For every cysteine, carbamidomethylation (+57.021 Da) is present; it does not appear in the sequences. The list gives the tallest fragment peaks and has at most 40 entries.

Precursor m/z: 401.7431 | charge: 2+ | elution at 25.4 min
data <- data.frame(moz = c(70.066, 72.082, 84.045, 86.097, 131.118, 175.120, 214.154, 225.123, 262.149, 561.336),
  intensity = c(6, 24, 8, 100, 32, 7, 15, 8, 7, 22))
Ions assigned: y1 175.120, y2 262.149, y5 561.336, b2-NH3 225.123, a2 214.154, Imm-V 72.082, Imm-Q-NH3 84.045, Imm-L/I 86.097
Suggested sequence: LQTVVSR
Conf.: 0.95
Precursor error: +1.0 ppm; Matched intensity: 83%; Bond coverage: 3 of 6; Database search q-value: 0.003; Order taken from the database: L1-Q2, T3-V5

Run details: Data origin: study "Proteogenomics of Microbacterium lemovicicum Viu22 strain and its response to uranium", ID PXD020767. The sample comes from Microbacterium sp. LEw-1055. Conditions of this sample: strain: Viu22. Proteins were subjected to digestion with trypsin. Instrument used: Q Exactive HF.